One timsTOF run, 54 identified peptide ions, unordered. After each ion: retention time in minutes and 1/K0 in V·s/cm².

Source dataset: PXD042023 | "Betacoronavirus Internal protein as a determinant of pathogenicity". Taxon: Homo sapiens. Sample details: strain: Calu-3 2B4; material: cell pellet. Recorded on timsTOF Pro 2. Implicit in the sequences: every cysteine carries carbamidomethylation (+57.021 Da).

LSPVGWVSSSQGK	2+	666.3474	32.9	0.937
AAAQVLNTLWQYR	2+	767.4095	44.8	1.030
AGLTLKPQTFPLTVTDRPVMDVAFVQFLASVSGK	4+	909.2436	55.3	0.934
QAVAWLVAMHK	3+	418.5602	35.4	0.755
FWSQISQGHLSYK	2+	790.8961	32.3	1.062
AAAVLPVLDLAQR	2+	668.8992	45.9	0.967
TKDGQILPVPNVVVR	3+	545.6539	38.2	0.818
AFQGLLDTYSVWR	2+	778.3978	48.2	1.038
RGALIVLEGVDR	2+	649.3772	33.5	0.966
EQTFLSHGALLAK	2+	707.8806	31.4	1.015
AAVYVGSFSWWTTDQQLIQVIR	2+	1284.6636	55.5	1.330
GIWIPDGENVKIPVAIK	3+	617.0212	45.4	0.932
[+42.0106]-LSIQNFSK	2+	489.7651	43.2	0.820
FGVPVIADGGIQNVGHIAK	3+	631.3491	41.5	0.974
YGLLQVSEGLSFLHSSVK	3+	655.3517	47.8	0.929
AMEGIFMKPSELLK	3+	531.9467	42.6	0.855
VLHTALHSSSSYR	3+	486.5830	12.3	0.791
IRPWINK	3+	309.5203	18.1	0.677
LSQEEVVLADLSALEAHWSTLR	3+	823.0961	54.8	1.091
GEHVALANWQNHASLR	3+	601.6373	25.4	0.866
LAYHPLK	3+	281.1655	14.3	0.688
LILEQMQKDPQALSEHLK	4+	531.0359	36.0	0.843
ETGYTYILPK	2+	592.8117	34.0	0.912
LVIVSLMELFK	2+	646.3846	56.6	0.940
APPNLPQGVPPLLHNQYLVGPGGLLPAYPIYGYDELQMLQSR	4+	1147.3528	55.6	1.075
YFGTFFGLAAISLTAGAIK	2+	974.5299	57.1	1.174
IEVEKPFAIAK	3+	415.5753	29.7	0.807
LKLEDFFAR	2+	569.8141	41.1	0.917
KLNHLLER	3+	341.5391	12.1	0.721
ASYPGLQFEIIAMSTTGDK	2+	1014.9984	49.6	1.181
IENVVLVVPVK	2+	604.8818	41.1	0.969
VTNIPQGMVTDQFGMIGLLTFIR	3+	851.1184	58.3	1.056
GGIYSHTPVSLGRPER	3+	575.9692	22.8	0.814
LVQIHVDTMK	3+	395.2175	26.1	0.781
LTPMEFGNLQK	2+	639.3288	36.5	0.938
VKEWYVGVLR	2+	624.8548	34.3	0.918
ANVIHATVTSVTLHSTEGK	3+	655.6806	26.2	0.941
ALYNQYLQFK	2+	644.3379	39.5	0.968
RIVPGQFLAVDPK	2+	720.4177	35.5	1.023
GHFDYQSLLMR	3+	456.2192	38.1	0.774
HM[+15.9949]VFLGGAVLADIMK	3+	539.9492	46.9	0.864
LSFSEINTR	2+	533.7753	30.3	0.878
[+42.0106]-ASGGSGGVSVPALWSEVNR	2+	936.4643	49.1	1.221
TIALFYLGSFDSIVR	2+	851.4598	54.5	1.077
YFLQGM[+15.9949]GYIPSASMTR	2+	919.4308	40.9	1.110
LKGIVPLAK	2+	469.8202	23.8	0.817
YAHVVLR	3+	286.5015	14.2	0.696
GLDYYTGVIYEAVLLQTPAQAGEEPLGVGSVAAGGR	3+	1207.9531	55.4	1.178
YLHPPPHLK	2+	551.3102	13.9	0.858
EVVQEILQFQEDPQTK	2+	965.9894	43.0	1.124
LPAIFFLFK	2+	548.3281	54.7	0.879
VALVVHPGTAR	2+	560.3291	19.3	0.894
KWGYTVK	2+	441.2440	14.6	0.796
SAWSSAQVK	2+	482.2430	16.8	0.804